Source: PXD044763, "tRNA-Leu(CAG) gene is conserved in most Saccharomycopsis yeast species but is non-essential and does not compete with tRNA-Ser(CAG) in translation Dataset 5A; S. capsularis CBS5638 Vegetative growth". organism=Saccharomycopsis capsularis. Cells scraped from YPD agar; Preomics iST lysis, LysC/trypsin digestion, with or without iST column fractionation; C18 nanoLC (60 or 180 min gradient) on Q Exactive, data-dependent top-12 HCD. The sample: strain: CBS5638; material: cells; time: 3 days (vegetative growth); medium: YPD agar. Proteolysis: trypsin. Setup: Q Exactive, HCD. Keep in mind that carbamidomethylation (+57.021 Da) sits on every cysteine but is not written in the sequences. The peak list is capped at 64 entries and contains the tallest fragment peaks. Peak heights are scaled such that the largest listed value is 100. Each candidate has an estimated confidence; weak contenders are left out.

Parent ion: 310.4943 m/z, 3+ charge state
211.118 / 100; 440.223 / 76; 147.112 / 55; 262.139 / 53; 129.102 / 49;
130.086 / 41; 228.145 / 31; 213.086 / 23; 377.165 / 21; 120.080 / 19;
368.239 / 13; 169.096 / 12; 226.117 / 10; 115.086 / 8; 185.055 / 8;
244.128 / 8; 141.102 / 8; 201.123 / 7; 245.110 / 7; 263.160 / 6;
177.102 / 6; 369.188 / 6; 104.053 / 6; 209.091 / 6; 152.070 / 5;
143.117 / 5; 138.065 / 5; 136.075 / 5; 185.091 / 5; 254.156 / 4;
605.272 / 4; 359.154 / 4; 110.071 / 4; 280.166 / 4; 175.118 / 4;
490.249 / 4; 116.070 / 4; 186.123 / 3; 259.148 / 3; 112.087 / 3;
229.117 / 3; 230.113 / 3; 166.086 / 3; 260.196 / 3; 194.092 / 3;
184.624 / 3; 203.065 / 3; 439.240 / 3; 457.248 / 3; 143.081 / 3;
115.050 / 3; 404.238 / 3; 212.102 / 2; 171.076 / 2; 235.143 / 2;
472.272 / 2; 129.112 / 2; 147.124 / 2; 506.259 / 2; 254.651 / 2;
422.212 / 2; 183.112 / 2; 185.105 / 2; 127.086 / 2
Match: ARPDIDDK
ID confidence: 99%
Calculated mass: 928.4614 Da | Precursor error: -0.4 ppm | Share of listed intensity explained: 72% | Cleavages seen: 6 of 7 | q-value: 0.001
Interpreted peaks: {"147.112": "y1", "262.139": "y2", "377.165": "y3", "490.249": "y4", "605.272": "y5", "228.145": "b2", "440.223": "b4", "129.102": "y1-H2O", "130.086": "y1-NH3", "244.128": "y2-H2O", "245.110": "y2-NH3", "359.154": "y3-H2O", "211.118": "b2-NH3", "422.212": "b4-H2O", "212.102": "b4-NH3++", "185.091": "internal PD-CO", "201.123": "internal DI-CO", "213.086": "internal PD", "229.117": "internal DI", "369.188": "internal RPD", "112.087": "immonium R-NH3", "129.112": "immonium R"}